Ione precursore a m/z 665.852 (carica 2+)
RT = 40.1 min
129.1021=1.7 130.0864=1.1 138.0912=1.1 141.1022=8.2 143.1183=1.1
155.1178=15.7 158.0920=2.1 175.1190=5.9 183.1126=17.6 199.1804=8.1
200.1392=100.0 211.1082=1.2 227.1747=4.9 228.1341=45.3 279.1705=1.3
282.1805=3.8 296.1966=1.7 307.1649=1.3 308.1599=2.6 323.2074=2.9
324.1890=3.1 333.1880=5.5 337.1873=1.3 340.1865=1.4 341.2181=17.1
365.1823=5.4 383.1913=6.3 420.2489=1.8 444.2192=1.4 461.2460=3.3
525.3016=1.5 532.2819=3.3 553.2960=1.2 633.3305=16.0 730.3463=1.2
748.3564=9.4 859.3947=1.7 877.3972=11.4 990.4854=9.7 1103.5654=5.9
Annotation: y1 +R (175.1190), y3 +GT (333.1880), y4 +Q (461.2460), y5 +A (532.2819), y6 +T (633.3305), y7 +D (748.3564), y8 +E (877.3972), y9 +L (990.4854), y10 +I (1103.5654), b2 +NI (228.1341), b3 +I (341.2181), y1-NH3 (158.0920), y4-NH3 (444.2192), y6-H2O^2+ (308.1599), y7-H2O (730.3463), y8-H2O (859.3947), b2-NH3 (211.1082), b3-H2O (323.2074), b3-NH3 (324.1890), a2 (200.1392), internal II-CO (199.1804), internal II (227.1747)
Candidates:
1. NIILEDTAQGTR	0.99
Modifications: none | Formula: C55H95N17O21 | Source protein: Cysteine--tRNA ligase (cysS, A0A0B6AD75) | Protein positions: 450-461 | Stretches of unproven order: N1-I2, G10-T11

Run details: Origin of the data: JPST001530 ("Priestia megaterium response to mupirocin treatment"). The sample material stems from Priestia megaterium NBRC 15308 = ATCC 14581. Protease: trypsin. Measured on Q Exactive.